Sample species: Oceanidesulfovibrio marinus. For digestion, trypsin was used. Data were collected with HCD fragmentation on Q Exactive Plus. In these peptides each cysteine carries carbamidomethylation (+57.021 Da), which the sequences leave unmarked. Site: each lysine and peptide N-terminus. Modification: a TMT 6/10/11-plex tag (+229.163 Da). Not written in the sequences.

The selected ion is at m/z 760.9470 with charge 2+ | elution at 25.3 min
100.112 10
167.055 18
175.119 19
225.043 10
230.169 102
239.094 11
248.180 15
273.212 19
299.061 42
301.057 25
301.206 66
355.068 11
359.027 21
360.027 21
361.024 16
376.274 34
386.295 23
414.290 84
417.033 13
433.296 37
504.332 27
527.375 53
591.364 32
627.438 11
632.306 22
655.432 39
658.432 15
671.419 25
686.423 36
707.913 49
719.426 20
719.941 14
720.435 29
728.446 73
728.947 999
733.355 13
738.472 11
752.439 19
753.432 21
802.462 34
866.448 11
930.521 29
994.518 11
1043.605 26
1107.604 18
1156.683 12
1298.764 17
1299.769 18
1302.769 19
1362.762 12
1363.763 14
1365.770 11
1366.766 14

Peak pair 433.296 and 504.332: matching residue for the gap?
Difference 71.036, in line with alanine (A) (residue mass 71.037).

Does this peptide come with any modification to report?
Modified: yes (oxidation on M5).

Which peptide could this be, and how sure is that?
AILQM(ox)QSAGK - very strong, 99%

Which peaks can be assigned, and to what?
{"y1 +K": 376.274, "y2 +G": 433.296, "y3 +A": 504.332, "y4 +S": 591.364, "y5 +Q": 719.426, "y7 +QM(ox)": 994.518, "y8 +L": 1107.604, "b1 +A": 301.206, "b2 +I": 414.290, "b3 +L": 527.375, "b4 +Q": 655.432, "b5 +M(ox)": 802.462, "b6 +Q": 930.521, "y8-CH4SO": 1043.605, "y9-CH4SO": 1156.683, "b5-CH4SO": 738.472, "a1": 273.212, "a2": 386.295, "a4": 627.438, "precursor-CH4SO^2+": 728.947, "precursor-NH3^2+": 752.439, "tag ion": 230.169}

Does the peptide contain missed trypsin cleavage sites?
No missed cleavages.

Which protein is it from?
ATP-dependent Clp protease ATP-binding subunit ClpA (clpA, A0A6P1ZJ79), residues 89 to 98.

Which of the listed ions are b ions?
b1, b2, b3, b4, b5 and b6.

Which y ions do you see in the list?
y1, y2, y3, y4, y5, y7 and y8.